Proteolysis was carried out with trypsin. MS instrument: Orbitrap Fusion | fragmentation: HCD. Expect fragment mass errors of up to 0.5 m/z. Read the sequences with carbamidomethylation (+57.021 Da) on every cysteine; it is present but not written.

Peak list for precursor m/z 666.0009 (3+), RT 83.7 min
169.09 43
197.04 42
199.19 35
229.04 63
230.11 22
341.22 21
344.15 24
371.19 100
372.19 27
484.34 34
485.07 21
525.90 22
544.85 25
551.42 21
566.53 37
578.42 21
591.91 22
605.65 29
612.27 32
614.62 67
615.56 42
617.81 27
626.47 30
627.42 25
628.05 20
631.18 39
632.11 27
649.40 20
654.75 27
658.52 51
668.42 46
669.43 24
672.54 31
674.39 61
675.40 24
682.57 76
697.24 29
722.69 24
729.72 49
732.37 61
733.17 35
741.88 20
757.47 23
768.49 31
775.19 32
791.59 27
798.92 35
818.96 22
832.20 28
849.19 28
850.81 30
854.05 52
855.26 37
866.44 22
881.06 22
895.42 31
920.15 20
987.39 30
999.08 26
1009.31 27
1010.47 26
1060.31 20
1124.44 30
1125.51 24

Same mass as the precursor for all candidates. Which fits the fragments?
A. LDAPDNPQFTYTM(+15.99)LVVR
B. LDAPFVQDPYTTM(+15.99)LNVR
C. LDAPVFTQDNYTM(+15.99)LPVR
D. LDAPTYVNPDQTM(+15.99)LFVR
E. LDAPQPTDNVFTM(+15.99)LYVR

The answer is C.

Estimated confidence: 99%
Marked peaks: 229.04 = b(2) | 371.19 = y(3) | 372.19 = y(3) 13C | 484.34 = y(4) | 551.42 = b(10) 2+ | 617.81 = y(10)-H2O 2+ | 631.18 = y(5) | 674.39 = b(12)-H2O 2+ | 732.37 = y(6) | 733.17 = y(6) 13C | 741.88 = y(12)-H2O 2+ | 849.19 = y(14) 2+ | 895.42 = y(7) | 987.39 = b(9) | 1124.44 = y(9) | 1125.51 = y(9) 13C